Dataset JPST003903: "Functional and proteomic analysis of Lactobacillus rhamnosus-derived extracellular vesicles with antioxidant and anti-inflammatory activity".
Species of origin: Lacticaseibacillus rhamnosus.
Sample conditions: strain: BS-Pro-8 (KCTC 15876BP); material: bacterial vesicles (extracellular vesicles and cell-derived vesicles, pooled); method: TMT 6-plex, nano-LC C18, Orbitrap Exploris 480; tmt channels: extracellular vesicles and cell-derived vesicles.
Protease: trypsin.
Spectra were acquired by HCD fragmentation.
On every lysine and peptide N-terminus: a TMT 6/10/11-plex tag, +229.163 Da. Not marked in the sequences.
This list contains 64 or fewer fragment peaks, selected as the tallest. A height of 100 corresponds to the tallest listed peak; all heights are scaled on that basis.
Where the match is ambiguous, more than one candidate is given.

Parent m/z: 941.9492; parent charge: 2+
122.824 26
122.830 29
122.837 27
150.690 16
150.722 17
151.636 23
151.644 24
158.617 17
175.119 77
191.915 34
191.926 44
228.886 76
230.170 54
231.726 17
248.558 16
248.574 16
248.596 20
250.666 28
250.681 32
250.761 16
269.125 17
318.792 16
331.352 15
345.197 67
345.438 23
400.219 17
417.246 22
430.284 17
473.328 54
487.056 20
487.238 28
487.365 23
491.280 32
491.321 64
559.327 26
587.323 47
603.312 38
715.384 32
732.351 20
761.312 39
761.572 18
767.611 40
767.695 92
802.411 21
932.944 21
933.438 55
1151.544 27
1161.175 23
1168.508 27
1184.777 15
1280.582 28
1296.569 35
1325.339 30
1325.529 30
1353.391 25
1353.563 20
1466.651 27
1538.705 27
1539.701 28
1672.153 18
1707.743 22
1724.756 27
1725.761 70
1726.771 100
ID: DLEQSGYEEGELER (0.99)
PTMs: only the fixed ones | Cleavages seen: 8 of 13 | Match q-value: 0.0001 | Stretches of unproven order: L2-E3, G6-E8, G10-E11, L12-E13
Peak labels:
ion	m/z
y1	175.119
y3	417.246
y5	603.312
y6	732.351
y10	1168.508
y11	1296.569
y13	1538.705
b1	345.197
b3	587.323
b4	715.384
b5	802.411
b8	1151.544
b9	1280.582
b11	1466.651
y3-NH3	400.219
a2	430.284
a3	559.327
prec-H2O++	932.944
prec-NH3++	933.438
whole tag	230.170
y13 M+1	1539.701